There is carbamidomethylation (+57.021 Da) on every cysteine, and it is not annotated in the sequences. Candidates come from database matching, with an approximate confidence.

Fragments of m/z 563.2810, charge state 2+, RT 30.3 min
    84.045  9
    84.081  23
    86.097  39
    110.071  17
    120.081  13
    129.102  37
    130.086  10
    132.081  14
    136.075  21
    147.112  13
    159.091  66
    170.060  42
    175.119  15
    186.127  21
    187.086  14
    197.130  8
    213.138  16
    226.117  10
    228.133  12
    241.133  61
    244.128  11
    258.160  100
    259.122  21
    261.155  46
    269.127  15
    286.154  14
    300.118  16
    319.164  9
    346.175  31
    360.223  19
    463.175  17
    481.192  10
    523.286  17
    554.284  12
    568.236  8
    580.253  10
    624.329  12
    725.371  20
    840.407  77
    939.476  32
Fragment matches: 258.160 = a2; 840.407 = y7; 159.091 = imm(W); 261.155 = y2; 129.102 = y1-H2O; 939.476 = y8; 84.081 = imm(K-NH3); 136.075 = imm(Y); 360.223 = y3; 523.286 = y4; 286.154 = b2; 147.112 = y1; 624.329 = y5; 244.128 = y2-NH3; 481.192 = int DTTY; 130.086 = y1-NH3
Hits:
1. WVDTTYVNK [99%]
Modifications: none
Chemical formula: C52H76N12O16
Precursor error: -2.5 ppm
Explained intensity: 53%
Cleavages seen: 7 of 8
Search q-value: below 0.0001
Measured neutral mass: 1124.547 Da
Stretches of unproven order: D3-T4

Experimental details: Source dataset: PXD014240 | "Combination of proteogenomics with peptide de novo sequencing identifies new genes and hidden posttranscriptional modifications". Sample source (organism): Sordaria macrospora. The sample: strain: R19027 (wild type); genotype: wild type; genome: PRJNA391581; material: mycelium; time: 7 days; medium: BMM liquid medium; method: trypsin digestion, pH 8. Enzyme used for proteolysis: trypsin.